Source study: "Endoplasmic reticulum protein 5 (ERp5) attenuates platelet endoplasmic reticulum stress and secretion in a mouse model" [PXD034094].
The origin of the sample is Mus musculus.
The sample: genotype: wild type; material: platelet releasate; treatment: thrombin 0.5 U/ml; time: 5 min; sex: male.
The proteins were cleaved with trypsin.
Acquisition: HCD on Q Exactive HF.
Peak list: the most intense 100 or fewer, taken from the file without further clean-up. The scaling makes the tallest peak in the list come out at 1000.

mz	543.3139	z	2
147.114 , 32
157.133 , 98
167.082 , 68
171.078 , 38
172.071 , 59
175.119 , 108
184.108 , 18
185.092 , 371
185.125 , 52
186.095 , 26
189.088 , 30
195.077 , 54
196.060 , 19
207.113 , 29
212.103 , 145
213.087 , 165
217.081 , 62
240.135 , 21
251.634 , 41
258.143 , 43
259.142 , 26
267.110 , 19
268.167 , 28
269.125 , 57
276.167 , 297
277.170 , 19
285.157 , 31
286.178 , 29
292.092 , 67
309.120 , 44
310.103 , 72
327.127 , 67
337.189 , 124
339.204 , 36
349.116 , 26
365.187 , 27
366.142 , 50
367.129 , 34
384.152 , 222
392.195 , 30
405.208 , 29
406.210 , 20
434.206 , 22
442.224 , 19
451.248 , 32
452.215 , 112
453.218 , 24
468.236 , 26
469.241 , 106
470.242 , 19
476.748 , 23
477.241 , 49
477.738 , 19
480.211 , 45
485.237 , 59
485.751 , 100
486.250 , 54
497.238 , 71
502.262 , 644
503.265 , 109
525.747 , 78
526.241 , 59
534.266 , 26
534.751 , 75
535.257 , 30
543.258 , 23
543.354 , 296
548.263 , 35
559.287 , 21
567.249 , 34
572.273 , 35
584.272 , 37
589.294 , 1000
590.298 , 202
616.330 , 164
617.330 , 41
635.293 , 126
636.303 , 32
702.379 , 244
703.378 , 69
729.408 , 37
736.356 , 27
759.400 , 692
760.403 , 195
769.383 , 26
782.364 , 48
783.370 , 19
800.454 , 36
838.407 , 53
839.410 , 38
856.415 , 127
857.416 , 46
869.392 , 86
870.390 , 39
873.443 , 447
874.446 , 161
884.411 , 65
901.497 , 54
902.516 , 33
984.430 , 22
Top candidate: ALTAIPKDEK (0.90)
Calculated monoisotopic mass: 1084.6128 Da; Mass error: +0.4 ppm; Measured neutral mass: 1084.613 Da; Order not fixed by the main ion series: A1-L2, P6-E9
Ions assigned: {"147.114": "y1", "157.133": "a2", "185.125": "b2", "258.143": "y2-H2O", "268.167": "b3-H2O", "286.178": "b3", "339.204": "b4-H2O", "451.248": "y8++", "616.330": "y5", "617.330": "y5 iso1", "729.408": "y6", "800.454": "y7", "901.497": "y8"}
Further peaks fit a co-eluting peptide: DPNGLSPETR (2+, m/z 543.26): y1 175.119, b2 213.087, y2 276.167, b3 327.127, b4 384.152, y3 405.208, b5 497.238, y4 502.262, y5 589.294, y6 702.379, y7 759.400, y8 873.443